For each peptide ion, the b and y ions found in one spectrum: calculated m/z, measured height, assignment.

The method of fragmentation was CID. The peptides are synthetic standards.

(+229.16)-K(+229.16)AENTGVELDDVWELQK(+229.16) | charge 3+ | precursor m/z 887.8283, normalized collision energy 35
376.276 | 15% = y1,
394.258 | 2% = b3^2+,
451.279 | 2% = b4^2+,
466.774 | 1% = y5^2+,
501.803 | 4% = b5^2+,
504.334 | 21% = y2,
516.308 | 1% = y6^2+,
530.314 | 6% = b6^2+,
579.848 | 13% = b7^2+,
587.428 | 3% = b1,
617.418 | 31% = y3,
631.335 | 2% = y8^2+,
644.369 | 34% = b8^2+,
658.465 | 2% = b2,
687.877 | 2% = y9^2+,
700.911 | 20% = b9^2+,
746.461 | 30% = y4,
752.398 | 3% = y10^2+,
758.425 | 44% = b10^2+,
787.508 | 7% = b3,
815.938 | 100% = b11^2+,
830.443 | 3% = y12^2+,
865.472 | 87% = b12^2+,
901.551 | 2% = b4,
932.540 | 53% = y5,
958.512 | 28% = b13^2+,
1002.598 | 2% = b5,
1023.033 | 66% = b14^2+,
1031.609 | 15% = y6,
1059.620 | 2% = b6,
1079.575 | 36% = b15^2+,
1143.604 | 28% = b16^2+,
1146.636 | 18% = y7,
1158.688 | 5% = b7,
1261.663 | 12% = y8,
1287.731 | 3% = b8,
1374.747 | 7% = y9,
1400.815 | 2% = b9,
1503.789 | 4% = y10,
1630.869 | 2% = b11,
1729.937 | 3% = b12

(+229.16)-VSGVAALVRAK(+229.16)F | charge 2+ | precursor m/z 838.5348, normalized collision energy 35
329.239 | 14% = b1,
416.271 | 10% = b2,
473.292 | 17% = b3,
523.344 | 5% = y2,
541.848 | 8% = b9^2+,
552.858 | 2% = y8^2+,
572.361 | 22% = b4,
577.366 | 2% = b10^2+,
594.381 | 15% = y3,
602.392 | 5% = y9^2+,
630.903 | 2% = y10^2+,
643.398 | 20% = b5,
674.419 | 10% = y11^2+,
714.435 | 20% = b6,
750.482 | 16% = y4,
755.995 | 100% = b11^2+,
827.519 | 8% = b7,
849.551 | 10% = y5,
926.587 | 11% = b8,
962.635 | 10% = y6,
1033.672 | 19% = y7,
1082.688 | 10% = b9,
1104.709 | 39% = y8,
1153.725 | 3% = b10,
1203.777 | 6% = y9,
1260.799 | 15% = y10,
1347.831 | 55% = y11

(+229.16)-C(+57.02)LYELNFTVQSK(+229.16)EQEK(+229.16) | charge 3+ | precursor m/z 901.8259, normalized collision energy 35
376.276 | 46% = y1,
390.201 | 43% = b1,
503.285 | 30% = b2,
505.318 | 15% = y2,
560.342 | 11% = y5^2+,
603.858 | 33% = y6^2+,
633.377 | 37% = y3,
666.348 | 43% = b3,
667.888 | 33% = y7^2+,
717.422 | 30% = y8^2+,
762.419 | 44% = y4,
767.946 | 31% = y9^2+,
795.391 | 100% = b4,
841.480 | 41% = y10^2+,
908.475 | 30% = b5,
955.043 | 78% = y12^2+,
971.529 | 26% = b12^2+,
1019.565 | 44% = y13^2+,
1022.518 | 50% = b6,
1036.050 | 63% = b13^2+,
1100.080 | 19% = b14^2+,
1101.096 | 59% = y14^2+,
1119.677 | 17% = y5,
1157.638 | 67% = y15^2+,
1164.601 | 76% = b15^2+,
1169.586 | 26% = b7,
1206.709 | 35% = y6,
1270.634 | 19% = b8,
1334.768 | 24% = y7,
1369.702 | 15% = b9,
1433.836 | 9% = y8,
1497.761 | 13% = b10,
1534.884 | 7% = y9,
1584.793 | 4% = b11,
1681.953 | 4% = y10,
1795.995 | 4% = y11

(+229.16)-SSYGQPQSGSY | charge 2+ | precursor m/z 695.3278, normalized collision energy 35
269.113 | 3% = y2,
317.202 | 1% = b1,
326.135 | 2% = y3,
404.234 | 2% = b2,
413.167 | 5% = y4,
567.298 | 7% = b3,
624.319 | 2% = b4,
638.278 | 74% = y6,
752.378 | 100% = b5,
766.337 | 2% = y7,
823.358 | 6% = y8,
977.489 | 18% = b7,
986.421 | 2% = y9,
1064.521 | 10% = b8,
1121.542 | 5% = b9,
1208.574 | 1% = b10

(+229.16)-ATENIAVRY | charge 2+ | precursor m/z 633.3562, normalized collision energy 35
301.207 | 13% = b1,
338.182 | 4% = y2,
402.255 | 7% = b2,
437.251 | 4% = y3,
508.288 | 9% = y4,
531.298 | 30% = b3,
542.819 | 100% = b8^2+,
621.372 | 5% = y5,
645.341 | 40% = b4,
735.415 | 34% = y6,
758.425 | 28% = b5,
829.462 | 61% = b6,
864.457 | 10% = y7,
928.530 | 37% = b7,
965.505 | 30% = y8

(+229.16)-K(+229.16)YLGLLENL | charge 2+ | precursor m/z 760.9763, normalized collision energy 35
375.187 | 2% = y3,
460.802 | 7% = b4^2+,
517.344 | 20% = b5^2+,
573.886 | 27% = b6^2+,
587.428 | 4% = b1,
638.407 | 65% = b7^2+,
695.429 | 100% = b8^2+,
750.491 | 2% = b2,
863.576 | 5% = b3,
920.597 | 2% = b4,
1033.681 | 7% = b5,
1146.765 | 6% = b6,
1275.808 | 3% = b7